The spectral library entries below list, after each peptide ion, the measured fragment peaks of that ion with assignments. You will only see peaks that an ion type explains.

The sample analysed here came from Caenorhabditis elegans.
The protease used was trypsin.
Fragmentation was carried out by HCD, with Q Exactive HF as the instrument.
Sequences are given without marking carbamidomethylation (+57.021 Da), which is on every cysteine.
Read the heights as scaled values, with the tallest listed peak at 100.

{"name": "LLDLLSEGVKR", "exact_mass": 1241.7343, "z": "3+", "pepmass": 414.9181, "peak_list": [[86.096,100.0,"L/I immonium"],[175.119,11.2,"y1"],[199.181,29.5,"a2"],[201.123,30.1,"LS internal"],[227.175,3.8,"b2"],[229.118,15.5,"LD internal"],[338.195,4.6,"y6^2"],[451.276,3.7,"y8^2"],[508.788,4.4,"y9^2"],[565.334,4.0,"y10^2"],[675.378,24.0,"y6"],[788.462,13.1,"y7"]]}
Assignment confidence: very strong, 99%